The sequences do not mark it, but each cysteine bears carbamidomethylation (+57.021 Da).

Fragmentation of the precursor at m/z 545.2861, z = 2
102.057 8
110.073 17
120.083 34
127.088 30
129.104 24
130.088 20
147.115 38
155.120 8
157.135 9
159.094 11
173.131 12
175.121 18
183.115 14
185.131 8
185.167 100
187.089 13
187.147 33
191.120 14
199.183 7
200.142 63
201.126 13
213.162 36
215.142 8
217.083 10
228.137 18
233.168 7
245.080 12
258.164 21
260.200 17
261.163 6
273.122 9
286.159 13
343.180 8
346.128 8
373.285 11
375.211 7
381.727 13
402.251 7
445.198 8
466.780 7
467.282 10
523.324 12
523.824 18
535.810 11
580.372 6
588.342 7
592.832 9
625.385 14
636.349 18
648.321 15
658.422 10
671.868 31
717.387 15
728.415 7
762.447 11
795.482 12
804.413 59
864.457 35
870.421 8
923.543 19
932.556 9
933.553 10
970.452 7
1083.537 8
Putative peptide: VWGVMDNLR, probability 0.90
Formula: C48H76N14O13S | Precursor error: +12.8 ppm | Cleavages seen: 5 of 8 | From protein: Uncharacterized protein (RAK27_14960, A0AAW9K5F7) | Taxon: Carnobacterium maltaromaticum | Measured neutral mass: 1088.558 Da
Peaks accounted for: 175.121 = y1, 402.251 = y3, 648.321 = y5, 804.413 = y7, 286.159 = b2, 343.180 = b3, 258.164 = a2, 159.094 = W immonium

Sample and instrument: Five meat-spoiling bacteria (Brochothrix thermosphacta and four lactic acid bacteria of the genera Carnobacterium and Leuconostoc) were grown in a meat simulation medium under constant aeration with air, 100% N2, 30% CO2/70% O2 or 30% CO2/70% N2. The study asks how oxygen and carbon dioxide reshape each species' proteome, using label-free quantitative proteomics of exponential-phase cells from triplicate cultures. Conditions of this sample: material: bacterial cells; medium: meat simulation medium; time: exponential growth phase. Digest: trypsin. For these measurements the instrument was Q Exactive HF-X and fragmentation was done by HCD.